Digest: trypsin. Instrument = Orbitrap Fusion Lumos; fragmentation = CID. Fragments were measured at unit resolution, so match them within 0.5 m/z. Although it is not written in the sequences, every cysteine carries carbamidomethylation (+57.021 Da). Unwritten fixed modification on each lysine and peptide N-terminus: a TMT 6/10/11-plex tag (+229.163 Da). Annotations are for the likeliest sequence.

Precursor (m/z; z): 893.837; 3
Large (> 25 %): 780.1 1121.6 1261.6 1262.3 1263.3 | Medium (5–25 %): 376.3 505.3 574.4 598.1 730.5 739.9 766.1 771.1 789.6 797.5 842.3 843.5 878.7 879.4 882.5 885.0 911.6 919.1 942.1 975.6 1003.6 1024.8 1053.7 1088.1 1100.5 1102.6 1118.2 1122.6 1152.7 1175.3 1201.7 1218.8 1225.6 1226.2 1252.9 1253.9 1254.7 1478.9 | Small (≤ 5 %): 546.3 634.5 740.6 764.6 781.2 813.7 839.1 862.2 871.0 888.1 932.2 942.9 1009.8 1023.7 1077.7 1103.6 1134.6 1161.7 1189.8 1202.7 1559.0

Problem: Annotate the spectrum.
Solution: {"376.3": "y1", "505.3": "y2", "634.5": "y3", "797.5": "y4", "911.6": "y5", "1121.6": "y7", "1478.9": "y8", "739.9": "y8++", "789.6": "y9++", "839.1": "y10++", "919.1": "y11++", "975.6": "y12++", "1053.7": "y14++", "1118.2": "y15++", "1175.3": "y16++", "574.4": "b3", "730.5": "b5", "843.5": "b6", "1003.6": "b7", "1102.6": "b8", "1201.7": "b9", "1559.0": "b10", "780.1": "b10++", "885.0": "b12++", "942.1": "b13++", "1023.7": "b14++", "1088.1": "b15++", "1152.7": "b16++", "771.1": "b10-H2O++", "546.3": "a3", "1122.6": "y7 isotope", "1202.7": "b9 isotope"}

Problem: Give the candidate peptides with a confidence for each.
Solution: {"TNEGVLCVVKPLNYEEK": "high, 99%"}

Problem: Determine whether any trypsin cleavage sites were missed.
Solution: None were missed.

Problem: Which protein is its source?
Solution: Desmocollin-2 (DSC2, Q02487), residues 412 to 428.

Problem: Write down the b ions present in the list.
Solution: b3, b5, b6, b7, b8, b9, b10, b12, b13, b14, b15 and b16.